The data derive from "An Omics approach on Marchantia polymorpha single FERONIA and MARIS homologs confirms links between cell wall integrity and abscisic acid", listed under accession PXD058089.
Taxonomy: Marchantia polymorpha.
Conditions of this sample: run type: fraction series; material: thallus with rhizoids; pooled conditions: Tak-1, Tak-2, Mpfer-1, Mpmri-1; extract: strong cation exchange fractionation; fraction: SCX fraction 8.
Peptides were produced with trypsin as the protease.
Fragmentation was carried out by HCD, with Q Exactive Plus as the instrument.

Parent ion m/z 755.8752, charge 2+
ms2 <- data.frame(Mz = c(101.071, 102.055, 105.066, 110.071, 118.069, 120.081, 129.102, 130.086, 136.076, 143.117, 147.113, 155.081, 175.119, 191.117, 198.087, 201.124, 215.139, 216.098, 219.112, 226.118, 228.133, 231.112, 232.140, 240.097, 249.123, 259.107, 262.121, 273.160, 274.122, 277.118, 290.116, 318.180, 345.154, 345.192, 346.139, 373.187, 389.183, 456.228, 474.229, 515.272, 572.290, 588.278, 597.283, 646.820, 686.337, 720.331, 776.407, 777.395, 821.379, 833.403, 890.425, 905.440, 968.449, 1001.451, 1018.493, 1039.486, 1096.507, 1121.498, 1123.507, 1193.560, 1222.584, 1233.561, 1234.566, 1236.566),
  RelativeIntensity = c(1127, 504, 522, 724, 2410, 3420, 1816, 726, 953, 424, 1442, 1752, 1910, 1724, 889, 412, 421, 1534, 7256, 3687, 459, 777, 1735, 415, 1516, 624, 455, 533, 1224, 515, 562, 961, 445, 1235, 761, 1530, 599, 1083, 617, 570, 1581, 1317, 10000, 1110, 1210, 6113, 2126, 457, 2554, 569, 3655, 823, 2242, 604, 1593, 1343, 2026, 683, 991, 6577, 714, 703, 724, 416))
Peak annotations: immonium Q 101.071 | immonium F 120.081 | y1-H2O 129.102 | y1-NH3 130.086 | y1 147.113 | PG internal 155.081 | a2 191.117 | SQ-H2O internal 198.087 | SQ internal 216.098 | b2 219.112 | PGA internal 226.118 | FT-H2O internal 231.112 | FT internal 249.123 | b3 318.180 | PGAF internal 373.187 | y11-H2O++ 588.278 | y11++ 597.283 | y12++ 646.820 | y6 720.331 | y7 821.379 | y8 968.449 | y9 1039.486 | y10 1096.507 | y11 1193.560 | b12 1236.566
Best match: FAVPGAFTPTC[Carbamidomethyl]SQK
How sure: 99%
Formula: C68H103N17O20S; Calculated mass: 1509.7286 Da; Precursor mass error: +4.8 ppm; Explained intensity: 64%; Bond coverage: 9 of 13; Protein: peptidylprolyl isomerase (AXG93_1406s1220, A0A176W0D8); Measured neutral mass: 1509.736 Da; Peptide ends: one end was not made by the enzyme; Order not shown by the fragments: F1-A2, P9-S12